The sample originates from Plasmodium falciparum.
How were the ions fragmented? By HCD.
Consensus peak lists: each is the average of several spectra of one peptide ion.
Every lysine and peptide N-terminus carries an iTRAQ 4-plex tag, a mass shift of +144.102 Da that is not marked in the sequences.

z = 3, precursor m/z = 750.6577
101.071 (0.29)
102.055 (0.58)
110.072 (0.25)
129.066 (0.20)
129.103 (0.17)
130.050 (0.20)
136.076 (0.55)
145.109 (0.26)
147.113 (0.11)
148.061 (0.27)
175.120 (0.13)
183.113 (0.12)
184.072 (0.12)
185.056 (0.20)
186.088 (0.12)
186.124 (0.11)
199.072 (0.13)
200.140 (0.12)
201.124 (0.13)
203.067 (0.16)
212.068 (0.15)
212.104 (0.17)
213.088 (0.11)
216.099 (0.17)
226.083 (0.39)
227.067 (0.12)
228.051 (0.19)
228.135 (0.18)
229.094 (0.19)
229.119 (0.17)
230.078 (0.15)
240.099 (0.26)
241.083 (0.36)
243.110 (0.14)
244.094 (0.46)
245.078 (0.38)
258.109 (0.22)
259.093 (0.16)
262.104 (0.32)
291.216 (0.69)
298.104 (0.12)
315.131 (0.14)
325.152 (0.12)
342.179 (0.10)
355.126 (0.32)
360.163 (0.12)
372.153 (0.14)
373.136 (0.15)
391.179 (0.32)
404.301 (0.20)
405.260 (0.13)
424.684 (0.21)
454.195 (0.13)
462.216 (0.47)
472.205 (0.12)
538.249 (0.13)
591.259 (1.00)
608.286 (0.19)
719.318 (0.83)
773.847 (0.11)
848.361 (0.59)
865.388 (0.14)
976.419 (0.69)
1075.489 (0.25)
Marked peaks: y1 = 148.061, y2 = 262.104, b2 = 391.179, b3 = 462.216, b4 = 591.259, b5 = 719.318, b6 = 848.361, b7 = 976.419, b8 = 1075.489, y1-H2O = 130.050, y2-H2O = 244.094, y2-NH3 = 245.078, y3-H2O = 315.131, int NVQ = 342.179, int EEN-H2O = 355.126, int QNE = 372.153, int EEN = 373.136, int VEEN = 472.205, immonium Q = 101.071, immonium E = 102.055, tag ion = 145.109
Possible identities:
* MDAEQEQVEENVQNEANE, 0.99
Mods: only the fixed ones | Formula: C86[13C]3H140N25[15N]O40S | Bond coverage: 9 of 17 | Residues whose order the peaks leave open: M1-D2, E9-A16